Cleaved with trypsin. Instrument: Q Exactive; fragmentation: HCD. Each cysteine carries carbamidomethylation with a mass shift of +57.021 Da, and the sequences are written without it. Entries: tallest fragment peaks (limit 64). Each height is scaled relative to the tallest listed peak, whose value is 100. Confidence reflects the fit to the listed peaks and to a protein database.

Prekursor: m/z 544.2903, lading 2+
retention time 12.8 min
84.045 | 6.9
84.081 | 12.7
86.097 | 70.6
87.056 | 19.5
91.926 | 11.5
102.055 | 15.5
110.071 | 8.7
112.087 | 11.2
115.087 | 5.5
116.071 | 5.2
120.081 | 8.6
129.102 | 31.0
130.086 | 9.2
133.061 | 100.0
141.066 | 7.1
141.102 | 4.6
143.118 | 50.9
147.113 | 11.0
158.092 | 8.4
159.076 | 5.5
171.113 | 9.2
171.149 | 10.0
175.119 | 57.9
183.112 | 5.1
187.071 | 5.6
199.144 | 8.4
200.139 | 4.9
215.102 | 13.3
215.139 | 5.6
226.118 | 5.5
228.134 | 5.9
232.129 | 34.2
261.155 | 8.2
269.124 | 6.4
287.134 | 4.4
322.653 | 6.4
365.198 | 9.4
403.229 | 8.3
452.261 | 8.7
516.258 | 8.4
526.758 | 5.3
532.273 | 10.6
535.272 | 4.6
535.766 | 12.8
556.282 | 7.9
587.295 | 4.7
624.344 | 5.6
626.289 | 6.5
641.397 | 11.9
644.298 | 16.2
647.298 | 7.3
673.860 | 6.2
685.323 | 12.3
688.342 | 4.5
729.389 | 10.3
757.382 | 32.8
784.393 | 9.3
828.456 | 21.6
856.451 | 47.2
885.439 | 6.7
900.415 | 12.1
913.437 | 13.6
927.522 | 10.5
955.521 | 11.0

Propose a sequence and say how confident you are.
EREQTIVVN (fairly high, 95%)

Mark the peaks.
- y1, 133.061
- y2, 232.129
- b5, 644.298
- b5^2+, 322.653
- b6, 757.382
- b7, 856.451
- b8, 955.521
- y2-17, 215.102
- b2-17, 269.124
- b5-18, 626.289
- a1, 102.055
- a6, 729.389
- a7, 828.456
- a8, 927.522
- immonium E-18, 84.045
- immonium L/I, 86.097
- immonium N, 87.056
- immonium R-17, 112.087

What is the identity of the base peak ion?
The annotation at m/z 133.061 is y1, which stands for the last residue (N), charge 1+.

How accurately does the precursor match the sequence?
Calculated m/z 544.2907 implies an error of -0.8 ppm.